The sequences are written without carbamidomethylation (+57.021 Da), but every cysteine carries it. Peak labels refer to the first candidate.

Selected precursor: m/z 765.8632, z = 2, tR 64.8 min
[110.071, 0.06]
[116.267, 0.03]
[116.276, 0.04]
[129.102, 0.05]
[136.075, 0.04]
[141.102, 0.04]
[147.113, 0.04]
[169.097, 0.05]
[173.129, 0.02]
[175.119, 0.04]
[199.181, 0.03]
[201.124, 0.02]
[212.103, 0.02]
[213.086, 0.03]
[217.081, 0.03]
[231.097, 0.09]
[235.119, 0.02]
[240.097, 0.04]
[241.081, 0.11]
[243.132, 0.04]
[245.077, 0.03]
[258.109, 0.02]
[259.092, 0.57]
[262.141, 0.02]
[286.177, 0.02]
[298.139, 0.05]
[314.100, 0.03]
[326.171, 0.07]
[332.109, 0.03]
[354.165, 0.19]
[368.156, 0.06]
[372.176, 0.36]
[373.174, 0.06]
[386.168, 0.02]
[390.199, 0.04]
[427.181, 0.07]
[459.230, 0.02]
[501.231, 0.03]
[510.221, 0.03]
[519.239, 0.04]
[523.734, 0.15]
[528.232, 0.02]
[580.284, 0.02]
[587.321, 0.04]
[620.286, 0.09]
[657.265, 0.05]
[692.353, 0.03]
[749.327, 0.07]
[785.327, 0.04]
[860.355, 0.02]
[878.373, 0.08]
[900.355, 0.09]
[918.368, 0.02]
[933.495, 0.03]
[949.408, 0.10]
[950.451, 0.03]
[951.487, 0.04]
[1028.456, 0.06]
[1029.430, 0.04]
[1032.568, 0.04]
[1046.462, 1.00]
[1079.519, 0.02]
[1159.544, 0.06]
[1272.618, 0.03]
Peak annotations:
ion	m/z
y1+	147.113
y2+	262.141
y3+	390.199
y4+	519.239
y5+	620.286
y6+	749.327
y7+	878.373
y8+	949.408
y9+	1046.462
y9++	523.734
y10+	1159.544
y10++	580.284
y11+	1272.618
b2+	259.092
b3+	372.176
y1-H2O+	129.102
y3-NH3+	373.174
y4-H2O+	501.231
y7-H2O+	860.355
y9-H2O+	1028.456
y9-NH3+	1029.430
b2-H2O+	241.081
b3-H2O+	354.165
a2+	231.097
internal PA-CO	141.102
internal PA	169.097
internal EQ-H2O	240.097
internal EL	243.132
internal EQ	258.109
internal PAE	298.139
internal PAEE	427.181
internal PAEET	528.232
Sequences that fit: {"EELLPAEETEQDK": "secure, 99%"}
Molecular formula: C64H103N15O28
Share of listed intensity explained: 76%
Cleavages seen: 11 of 12
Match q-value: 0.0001
Species: Mus musculus
Observed mass: 1529.712 Da
Residues the ladder does not order: none

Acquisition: The origin of the sample is Mus musculus. Recorded for this sample: genotype: wild type. The proteins had been digested by trypsin. Fragmentation: HCD; instrument: Q Exactive Plus.